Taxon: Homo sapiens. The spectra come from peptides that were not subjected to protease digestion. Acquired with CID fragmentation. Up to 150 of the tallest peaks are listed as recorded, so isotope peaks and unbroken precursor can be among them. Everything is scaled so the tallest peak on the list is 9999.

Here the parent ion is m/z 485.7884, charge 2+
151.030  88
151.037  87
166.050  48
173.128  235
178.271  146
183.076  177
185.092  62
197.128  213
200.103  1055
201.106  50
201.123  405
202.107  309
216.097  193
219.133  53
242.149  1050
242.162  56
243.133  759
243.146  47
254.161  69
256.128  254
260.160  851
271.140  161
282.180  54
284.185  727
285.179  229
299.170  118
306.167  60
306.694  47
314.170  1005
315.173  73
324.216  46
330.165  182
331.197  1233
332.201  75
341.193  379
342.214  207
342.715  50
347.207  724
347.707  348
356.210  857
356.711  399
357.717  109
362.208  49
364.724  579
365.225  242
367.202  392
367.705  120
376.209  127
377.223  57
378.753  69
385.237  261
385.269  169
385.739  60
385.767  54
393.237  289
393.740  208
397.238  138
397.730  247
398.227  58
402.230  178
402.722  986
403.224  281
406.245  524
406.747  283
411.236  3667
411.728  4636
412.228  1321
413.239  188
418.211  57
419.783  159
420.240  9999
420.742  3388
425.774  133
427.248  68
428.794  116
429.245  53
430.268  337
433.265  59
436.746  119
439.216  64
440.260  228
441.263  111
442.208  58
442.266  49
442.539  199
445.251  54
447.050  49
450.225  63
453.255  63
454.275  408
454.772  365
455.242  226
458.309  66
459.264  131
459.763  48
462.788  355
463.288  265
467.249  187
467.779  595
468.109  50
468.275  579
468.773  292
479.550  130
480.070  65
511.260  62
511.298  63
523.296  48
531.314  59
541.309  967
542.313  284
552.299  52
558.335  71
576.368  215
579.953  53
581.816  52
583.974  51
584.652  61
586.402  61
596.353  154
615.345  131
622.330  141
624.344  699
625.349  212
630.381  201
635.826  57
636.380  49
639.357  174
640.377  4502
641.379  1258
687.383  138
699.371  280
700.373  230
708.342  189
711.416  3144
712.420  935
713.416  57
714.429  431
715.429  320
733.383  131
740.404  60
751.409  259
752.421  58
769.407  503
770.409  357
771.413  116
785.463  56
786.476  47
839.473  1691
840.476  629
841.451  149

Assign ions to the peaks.
260.160 y2, 331.197 y3, 430.268 y4, 531.314 y5, 630.381 y6, 786.476 y7, 185.092 b2, 341.193 b3, 440.260 b4, 541.309 b5, 640.377 b6, 711.416 b7, 356.210 b7++, 839.473 b8, 420.240 b8++, 242.149 y2-H2O, 243.133 y2-NH3, 314.170 y3-NH3, 413.239 y4-NH3, 433.265 y8-H2O++, 523.296 b5-H2O, 347.207 b7-H2O++, 411.236 b8-H2O++, 411.728 b8-NH3++, 173.128 int(VT-CO), 201.123 int(VT), 254.161 int(PR), 299.170 int(VAQ), 454.275 int(PRVT), 315.173 y3-NH3 13C, 332.201 y3 13C, 347.707 b7-H2O++ 13C, 356.711 b7++ 13C, 412.228 b8-NH3++ 13C, 420.742 b8++ 13C, 441.263 b4 13C, 442.266 b4 13C2, 542.313 b5 13C, 641.379 b6 13C, 712.420 b7 13C, 840.476 b8 13C

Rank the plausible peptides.
SPRVTVAQL
How sure: 99%
Not ruled out: n/a
Further peaks fit a co-eluting peptide: GAAAFIYEK/2 at m/z 485.26, with 200.103 b3, 271.140 b4, 418.211 b5, 439.216 y3, 552.299 y4, 699.371 y5, 770.409 y6